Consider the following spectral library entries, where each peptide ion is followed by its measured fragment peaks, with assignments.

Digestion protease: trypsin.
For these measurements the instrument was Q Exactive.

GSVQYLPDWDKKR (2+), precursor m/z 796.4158
129.102 2
136.076 1 imm(Y)
175.119 3 y1
213.087 1
226.119 3 b3-H2O
228.135 2
244.129 1 b3
264.135 1
431.309 4 y3
514.189 1
535.249 1 b5
732.416 7 y5
944.495 19 y7
1057.578 4 y8
1220.641 6 y9
1331.682 2 y10-NH3
1348.700 2 y10
1573.809 2
1591.820 100 prec
Probability correct: 0.99